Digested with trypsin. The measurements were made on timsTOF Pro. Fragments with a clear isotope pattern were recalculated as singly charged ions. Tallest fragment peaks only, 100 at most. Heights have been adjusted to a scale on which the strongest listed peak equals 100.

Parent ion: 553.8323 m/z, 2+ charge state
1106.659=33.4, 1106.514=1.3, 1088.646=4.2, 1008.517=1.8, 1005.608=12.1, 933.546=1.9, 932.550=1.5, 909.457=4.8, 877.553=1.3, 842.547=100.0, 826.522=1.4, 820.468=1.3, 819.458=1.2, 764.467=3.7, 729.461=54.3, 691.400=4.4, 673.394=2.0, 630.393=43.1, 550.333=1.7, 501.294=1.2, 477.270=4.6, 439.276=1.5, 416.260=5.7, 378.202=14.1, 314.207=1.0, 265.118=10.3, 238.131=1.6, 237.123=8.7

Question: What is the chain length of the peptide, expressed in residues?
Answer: Length: 8 residues.

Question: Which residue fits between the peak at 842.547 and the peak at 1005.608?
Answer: The difference is 163.061, which corresponds to tyrosine (Y), residue mass 163.063.

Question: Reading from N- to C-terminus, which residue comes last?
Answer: Arginine, symbol R.

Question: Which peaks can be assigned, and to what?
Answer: 237.123 a2+ | 265.118 b2+ | 314.207 int(VK(hib)) | 378.202 b3+ | 416.260 y3+ | 477.270 b4+ | 630.393 y4+ | 673.394 b5-H2O+ | 691.400 b5+ | 729.461 y5+ | 819.458 b6+ | 820.468 b6+ M+1 | 842.547 y6+ | 932.550 b7+ | 1005.608 y7+ | 1106.659 parent+

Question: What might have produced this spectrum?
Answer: TYLVK(hib)QIR
Est. probability: 90%
Alternative assignments: none

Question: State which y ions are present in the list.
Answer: y3, y4, y5, y6 and y7.